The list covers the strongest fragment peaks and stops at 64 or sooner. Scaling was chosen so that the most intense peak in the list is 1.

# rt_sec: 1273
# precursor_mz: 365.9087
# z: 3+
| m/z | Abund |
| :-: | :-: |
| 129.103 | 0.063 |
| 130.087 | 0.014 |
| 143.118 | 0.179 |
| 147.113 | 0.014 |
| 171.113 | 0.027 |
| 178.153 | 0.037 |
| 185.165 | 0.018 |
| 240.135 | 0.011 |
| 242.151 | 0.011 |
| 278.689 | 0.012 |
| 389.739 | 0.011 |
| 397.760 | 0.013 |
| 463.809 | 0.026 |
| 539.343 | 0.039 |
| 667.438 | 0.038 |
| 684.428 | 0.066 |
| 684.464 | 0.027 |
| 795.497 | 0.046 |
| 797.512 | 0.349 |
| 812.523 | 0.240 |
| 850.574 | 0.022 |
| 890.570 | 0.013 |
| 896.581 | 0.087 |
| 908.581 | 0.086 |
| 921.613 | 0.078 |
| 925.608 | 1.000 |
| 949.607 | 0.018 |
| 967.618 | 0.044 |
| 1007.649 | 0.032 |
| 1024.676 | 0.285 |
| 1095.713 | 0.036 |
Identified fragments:
- y1, 147.113
- y4^2+, 278.689
- y5, 684.464
- y6, 812.523
- y7, 925.608
- y8, 1024.676
- b2, 171.113
- b8, 949.607
- y1-18, 129.103
- y1-17, 130.087
- y4-17, 539.343
- y5-17, 667.438
- y6-17, 795.497
- y7-17, 908.581
- y8-17, 1007.649
- a2, 143.118
- a8, 921.613
- parent, 1095.713
- internal-IQ, 242.151
Top candidate: AVIQKPRRK - 0.99
Elemental formula: C48H90N18O11
Explained intensity: 76%
Cleavages seen: 6 of 8
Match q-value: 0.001
Source protein: Transmembrane protein 237 (TMEM237, Q96Q45)
Position in protein: 122-130
Taxon: Homo sapiens
Measured neutral mass: 1094.704 Da
Stretches of unproven order: P6-R8

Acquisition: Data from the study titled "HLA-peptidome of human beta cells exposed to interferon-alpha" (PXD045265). This one is from Homo sapiens. Recorded for this sample: strain: ECN90 beta-cell line; material: pancreatic beta cells; treatment: interferon-alpha; fraction: odd HPLC fractions pool. Keep in mind that nobody digested this sample with a protease before measuring it. Instrument | Q Exactive HF.